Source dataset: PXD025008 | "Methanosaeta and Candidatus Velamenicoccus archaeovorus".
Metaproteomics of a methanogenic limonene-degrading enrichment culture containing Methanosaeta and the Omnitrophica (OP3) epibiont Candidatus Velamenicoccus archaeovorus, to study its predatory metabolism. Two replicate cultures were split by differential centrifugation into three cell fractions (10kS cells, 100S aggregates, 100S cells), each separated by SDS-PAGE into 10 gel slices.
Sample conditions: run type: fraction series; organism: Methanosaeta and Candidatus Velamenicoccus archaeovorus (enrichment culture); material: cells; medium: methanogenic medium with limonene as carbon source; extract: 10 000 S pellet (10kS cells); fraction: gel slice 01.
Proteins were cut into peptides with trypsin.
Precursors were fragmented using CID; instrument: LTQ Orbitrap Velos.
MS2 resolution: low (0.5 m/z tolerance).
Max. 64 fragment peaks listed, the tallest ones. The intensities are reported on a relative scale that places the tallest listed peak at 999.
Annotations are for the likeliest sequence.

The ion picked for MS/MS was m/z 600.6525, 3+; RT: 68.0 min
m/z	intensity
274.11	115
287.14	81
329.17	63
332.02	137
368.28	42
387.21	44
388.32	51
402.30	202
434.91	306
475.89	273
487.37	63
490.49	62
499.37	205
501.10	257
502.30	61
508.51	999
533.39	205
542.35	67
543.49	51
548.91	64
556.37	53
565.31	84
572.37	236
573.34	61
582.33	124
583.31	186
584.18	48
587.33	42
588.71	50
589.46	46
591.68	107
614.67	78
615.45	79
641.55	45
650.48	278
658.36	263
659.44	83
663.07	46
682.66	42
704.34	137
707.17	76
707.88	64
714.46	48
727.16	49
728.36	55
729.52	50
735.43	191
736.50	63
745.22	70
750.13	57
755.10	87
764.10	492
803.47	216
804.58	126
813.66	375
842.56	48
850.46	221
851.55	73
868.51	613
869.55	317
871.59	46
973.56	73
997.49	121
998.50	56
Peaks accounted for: 274.11 [y2], 387.21 [y3], 402.30 [b8++], 475.89 [b9++], 499.37 [y8++], 533.39 [b10++], 548.91 [y9++], 572.37 [y5], 573.34 [y5 isotope], 650.48 [b12++], 704.34 [b7], 735.43 [y6], 736.50 [y6 isotope], 755.10 [b14-H2O++], 764.10 [b14++], 803.47 [b8 or y14++], 813.66 [b15++], 850.46 [y7], 851.55 [y7 isotope], 997.49 [y8], 998.50 [y8 isotope]
Potential peptides: {"GHVPLAEVFDYANIVR": "secure"}
Modifications: none
Molecular formula: C83H126N22O23
Calculated mass: 1798.9366 Da
Precursor error: -0.5 ppm
Matched intensity: 41%
Bond coverage: 9 of 15
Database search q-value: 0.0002
Order not shown by the fragments: G1-E7